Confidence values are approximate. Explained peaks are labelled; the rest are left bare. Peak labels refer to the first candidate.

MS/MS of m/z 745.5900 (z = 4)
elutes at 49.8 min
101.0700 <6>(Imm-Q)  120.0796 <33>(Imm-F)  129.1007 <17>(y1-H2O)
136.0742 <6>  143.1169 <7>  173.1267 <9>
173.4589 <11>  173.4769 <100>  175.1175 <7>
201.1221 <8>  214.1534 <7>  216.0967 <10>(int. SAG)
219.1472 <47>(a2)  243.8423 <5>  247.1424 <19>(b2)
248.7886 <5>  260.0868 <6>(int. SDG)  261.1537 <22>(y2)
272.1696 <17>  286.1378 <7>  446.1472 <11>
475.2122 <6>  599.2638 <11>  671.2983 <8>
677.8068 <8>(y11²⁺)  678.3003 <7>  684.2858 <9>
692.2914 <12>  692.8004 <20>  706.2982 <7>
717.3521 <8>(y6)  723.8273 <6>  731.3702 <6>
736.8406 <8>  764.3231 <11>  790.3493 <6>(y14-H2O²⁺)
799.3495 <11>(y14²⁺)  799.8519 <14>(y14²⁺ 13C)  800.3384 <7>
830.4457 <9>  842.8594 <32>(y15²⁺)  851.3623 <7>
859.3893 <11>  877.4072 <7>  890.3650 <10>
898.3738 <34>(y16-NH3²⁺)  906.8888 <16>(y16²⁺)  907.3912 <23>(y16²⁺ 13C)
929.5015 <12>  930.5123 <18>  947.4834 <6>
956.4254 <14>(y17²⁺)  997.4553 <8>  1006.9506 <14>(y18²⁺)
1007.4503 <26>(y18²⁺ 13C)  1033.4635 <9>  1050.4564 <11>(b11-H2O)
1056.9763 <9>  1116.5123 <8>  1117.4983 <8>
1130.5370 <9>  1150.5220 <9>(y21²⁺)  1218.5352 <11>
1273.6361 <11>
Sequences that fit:
- VFSSDGSSTVTVQSAGDTHHFDVNQDNK | 90%
Theoretical neutral mass: 2978.3278 Da | Explained intensity: 45% | Bond coverage: 10 of 27 | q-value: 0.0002 | Precursor neutral mass: 2978.331 Da | Order taken from the database: V1-F2, S3-S7, S8-V10, A15-D17, T18-D22, V23-D26, N27-K28

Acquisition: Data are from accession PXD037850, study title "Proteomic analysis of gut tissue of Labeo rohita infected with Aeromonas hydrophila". The sample under study is from Labeo rohita. Sample details: material: intestine tissue; treatment: vehicle (PBS injection); time: 48 hours post infection. Digested with trypsin. Fragmentation was carried out by HCD, with Orbitrap Fusion as the instrument.